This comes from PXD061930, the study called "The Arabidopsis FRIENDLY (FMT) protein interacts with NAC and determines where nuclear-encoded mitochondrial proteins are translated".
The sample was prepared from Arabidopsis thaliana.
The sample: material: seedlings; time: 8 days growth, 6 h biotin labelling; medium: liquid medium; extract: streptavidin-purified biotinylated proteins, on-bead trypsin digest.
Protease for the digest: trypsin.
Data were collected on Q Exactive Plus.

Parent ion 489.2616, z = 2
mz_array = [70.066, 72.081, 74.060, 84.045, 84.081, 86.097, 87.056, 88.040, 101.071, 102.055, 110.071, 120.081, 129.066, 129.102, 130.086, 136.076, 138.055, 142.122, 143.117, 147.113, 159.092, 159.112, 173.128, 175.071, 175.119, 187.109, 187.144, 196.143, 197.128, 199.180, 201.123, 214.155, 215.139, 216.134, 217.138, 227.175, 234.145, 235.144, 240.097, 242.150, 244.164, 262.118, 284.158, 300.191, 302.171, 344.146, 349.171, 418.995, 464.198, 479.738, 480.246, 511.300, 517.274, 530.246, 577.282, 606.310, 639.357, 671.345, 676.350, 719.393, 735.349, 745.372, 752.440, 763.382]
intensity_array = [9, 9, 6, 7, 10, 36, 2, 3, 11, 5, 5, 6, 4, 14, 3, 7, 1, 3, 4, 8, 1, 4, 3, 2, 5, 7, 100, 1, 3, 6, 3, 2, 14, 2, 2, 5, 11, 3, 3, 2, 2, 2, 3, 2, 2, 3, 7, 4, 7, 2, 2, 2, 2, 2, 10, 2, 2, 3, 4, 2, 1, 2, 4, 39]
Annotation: 147.113 is y1 +K, 234.145 is y2 +S, 349.171 is y3 +D, 464.198 is y4 +D, 577.282 is y5 +L, 676.350 is y6 +V, 763.382 is y7 +S, 215.139 is b2 +TI, 302.171 is b3 +S, 129.102 is y1-H2O, 130.086 is y1-NH3, 216.134 is y2-H2O, 745.372 is y7-H2O, 197.128 is b2-H2O, 284.158 is b3-H2O, 74.060 is a1, 187.144 is a2, 159.112 is int SV-CO, 173.128 is int IS-CO, 187.109 is int SV, 201.123 is int IS, 300.191 is int ISV, 344.146 is int LDD, 72.081 is imm V, 84.081 is imm K-NH3, 86.097 is imm L/I, 88.040 is imm D
Sequences that fit: {"TISVLDDSK": "very high, 99%"}
Modifications: none
Molecular formula: C41H72N10O17
Calculated mass: 976.5077 Da
Order not fixed by the main ion series: T1-I2